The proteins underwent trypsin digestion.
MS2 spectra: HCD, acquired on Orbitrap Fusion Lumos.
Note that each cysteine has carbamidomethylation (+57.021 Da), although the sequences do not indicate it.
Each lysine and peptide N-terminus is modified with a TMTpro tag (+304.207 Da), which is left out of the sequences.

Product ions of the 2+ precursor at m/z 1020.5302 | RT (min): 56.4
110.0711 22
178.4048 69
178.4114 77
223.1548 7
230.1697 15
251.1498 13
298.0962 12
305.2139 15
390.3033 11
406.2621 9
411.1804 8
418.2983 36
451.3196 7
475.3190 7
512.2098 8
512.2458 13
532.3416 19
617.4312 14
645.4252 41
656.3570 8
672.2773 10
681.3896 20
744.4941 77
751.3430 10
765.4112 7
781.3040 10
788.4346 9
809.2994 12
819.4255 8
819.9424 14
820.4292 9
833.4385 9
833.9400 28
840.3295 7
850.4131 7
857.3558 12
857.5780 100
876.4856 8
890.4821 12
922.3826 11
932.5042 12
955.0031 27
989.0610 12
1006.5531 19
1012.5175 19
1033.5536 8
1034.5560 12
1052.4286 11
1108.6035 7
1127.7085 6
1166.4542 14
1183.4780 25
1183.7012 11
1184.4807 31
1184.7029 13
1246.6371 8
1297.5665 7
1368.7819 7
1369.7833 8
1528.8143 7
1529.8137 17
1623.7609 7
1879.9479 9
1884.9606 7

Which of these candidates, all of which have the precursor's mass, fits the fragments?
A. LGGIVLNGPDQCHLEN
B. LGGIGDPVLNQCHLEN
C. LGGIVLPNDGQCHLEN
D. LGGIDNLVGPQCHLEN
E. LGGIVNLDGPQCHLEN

Option C. Ion types: b and y; matched: 12 for A, 9 for B, 14 for C, 9 for D and 10 for E.

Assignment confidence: 0.99
Ions assigned: 110.0711: imm H | 305.2139: cleaved tag | 390.3033: a1 | 411.1804: internal CHL | 418.2983: b1 | 475.3190: b2 | 512.2098: internal PNDGQ | 512.2458: y4 | 532.3416: b3 | 617.4312: a4 | 645.4252: b4 | 672.2773: y5 | 744.4941: b5 | 833.4385: b13++ | 840.3295: y7-NH3 | 857.3558: y7 | 857.5780: b6 | 1166.4542: y10-NH3 | 1183.4780: y10 | 1183.7012: b9 | 1184.4807: y10 13C | 1184.7029: b9 13C | 1368.7819: b11 | 1369.7833: b11 13C | 1528.8143: b12